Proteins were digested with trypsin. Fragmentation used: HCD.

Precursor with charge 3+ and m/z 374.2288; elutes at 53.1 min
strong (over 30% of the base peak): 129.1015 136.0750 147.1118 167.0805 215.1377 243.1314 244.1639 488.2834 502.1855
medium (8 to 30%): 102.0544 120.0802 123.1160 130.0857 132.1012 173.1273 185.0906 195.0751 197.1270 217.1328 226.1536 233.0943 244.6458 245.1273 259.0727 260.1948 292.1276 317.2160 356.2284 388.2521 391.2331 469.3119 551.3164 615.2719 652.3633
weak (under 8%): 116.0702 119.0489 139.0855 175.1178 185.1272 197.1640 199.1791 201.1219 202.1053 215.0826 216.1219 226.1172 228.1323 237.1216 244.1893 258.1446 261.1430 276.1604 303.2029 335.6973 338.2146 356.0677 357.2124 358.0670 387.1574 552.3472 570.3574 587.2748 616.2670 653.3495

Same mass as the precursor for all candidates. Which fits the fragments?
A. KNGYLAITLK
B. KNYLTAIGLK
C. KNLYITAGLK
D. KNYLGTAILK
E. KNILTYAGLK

KNILTYAGLK, labeled E.

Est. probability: 99%
Fragment matches:
mz,ion
129.1015,y1-18
130.0857,y1-17
136.0750,Y immonium
147.1118,y1
226.1172,b2-17
226.1536,b4-18^2
260.1948,y2
276.1604,y5^2
292.1276,internal YAG
317.2160,y3
338.2146,b3-18
356.2284,b3
388.2521,y4
469.3119,b4
551.3164,y5
552.3472,b5-18
570.3574,b5
652.3633,y6